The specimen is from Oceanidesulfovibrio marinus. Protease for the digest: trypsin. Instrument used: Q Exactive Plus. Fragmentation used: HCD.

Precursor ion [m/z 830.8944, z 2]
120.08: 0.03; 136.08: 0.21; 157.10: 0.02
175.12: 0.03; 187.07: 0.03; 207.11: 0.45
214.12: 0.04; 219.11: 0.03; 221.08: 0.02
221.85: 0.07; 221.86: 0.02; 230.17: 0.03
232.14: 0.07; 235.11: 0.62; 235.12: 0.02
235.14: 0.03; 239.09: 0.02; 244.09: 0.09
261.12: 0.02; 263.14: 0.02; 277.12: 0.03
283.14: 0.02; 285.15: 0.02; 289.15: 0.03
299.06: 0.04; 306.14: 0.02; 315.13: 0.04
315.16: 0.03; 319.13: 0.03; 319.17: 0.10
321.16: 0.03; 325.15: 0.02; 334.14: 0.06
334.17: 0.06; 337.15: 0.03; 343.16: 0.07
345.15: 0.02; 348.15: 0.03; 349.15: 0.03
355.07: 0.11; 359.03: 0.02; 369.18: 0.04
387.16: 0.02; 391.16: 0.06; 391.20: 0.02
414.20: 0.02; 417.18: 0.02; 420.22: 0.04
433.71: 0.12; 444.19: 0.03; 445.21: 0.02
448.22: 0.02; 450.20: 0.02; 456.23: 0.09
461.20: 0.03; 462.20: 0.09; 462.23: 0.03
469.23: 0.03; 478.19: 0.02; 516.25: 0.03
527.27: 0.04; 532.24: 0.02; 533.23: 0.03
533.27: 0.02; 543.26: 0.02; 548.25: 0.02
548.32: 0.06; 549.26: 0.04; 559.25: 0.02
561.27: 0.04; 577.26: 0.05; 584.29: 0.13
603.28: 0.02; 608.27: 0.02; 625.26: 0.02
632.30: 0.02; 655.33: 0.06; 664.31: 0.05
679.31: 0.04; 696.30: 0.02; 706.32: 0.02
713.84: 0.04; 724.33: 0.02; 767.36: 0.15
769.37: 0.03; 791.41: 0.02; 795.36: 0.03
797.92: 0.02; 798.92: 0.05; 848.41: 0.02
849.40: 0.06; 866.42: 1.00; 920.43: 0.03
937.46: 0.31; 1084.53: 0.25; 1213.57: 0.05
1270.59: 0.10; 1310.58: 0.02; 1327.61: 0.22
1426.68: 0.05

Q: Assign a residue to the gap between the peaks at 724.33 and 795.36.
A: Peak-to-peak difference 71.03; matches alanine (A), residue mass 71.04.

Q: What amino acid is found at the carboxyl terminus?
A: Arginine (R).

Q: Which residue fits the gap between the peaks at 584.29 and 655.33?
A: Measured gap 71.04 versus residue mass 71.04: a match to alanine (A).

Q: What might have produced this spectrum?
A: AYVGGEFAPNAGAHSGR
How sure: very high, 99%

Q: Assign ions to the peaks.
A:
| m/z | ion |
|---|---|
| 866.42 | y9 |
| 235.11 | b2 |
| 207.11 | a2 |
| 937.46 | y10 |
| 1084.53 | y11 |
| 1327.61 | y14 |
| 136.08 | imm Y |
| 584.29 | y6 |
| 433.71 | y9++ |
| 319.17 | y3 |
| 1270.59 | y13 |
| 456.23 | y4 |
| 244.09 | int(GGE) |
| 343.16 | int(VGGE) |
| 232.14 | y2 |
| 334.17 | b3 |
| 391.16 | int(GGEF) |
| 334.14 | int(GEF) |
| 655.33 | y7 |
| 849.40 | y9-NH3 |
| 1213.57 | y12 |
| 1426.68 | y15 |
| 664.31 | y14++ |
| 577.26 | b6 |
| 420.22 | a5 |
| 713.84 | y15++ |
| 527.27 | y5 |
| 549.26 | a6 |
| 214.12 | int(VGG) |
| 277.12 | int(EF) |
| 769.37 | y8 |
| 469.23 | y10++ |
| 235.14 | int(YV-CO) |
| 219.11 | int(FA) |
| 175.12 | y1 |
| 187.07 | int(GE) |
| 120.08 | imm F |
| 348.15 | int(EFA) |
| 795.36 | b8 |
| 920.43 | y10-NH3 |
| 263.14 | int(YV) |
| 559.25 | b6-H2O |
| 445.21 | int(EFAP) |
| 724.33 | b7 |
| 548.25 | int(PNAGAH) |
| 448.22 | b5 |
| 391.20 | b4 |
| 848.41 | y9-H2O |
| 157.10 | int(VG) |
| 283.14 | int(APN) |
| 1310.58 | y14-NH3 |
| 706.32 | b7-H2O |

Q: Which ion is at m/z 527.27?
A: The signal at m/z 527.27 is annotated y5: the last 5 residues (AHSGR), charge 1+.

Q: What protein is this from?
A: Dissimilatory-type sulfite reductase subunit alpha (dsrA, A0A6P1ZMT0), residues 253 to 269.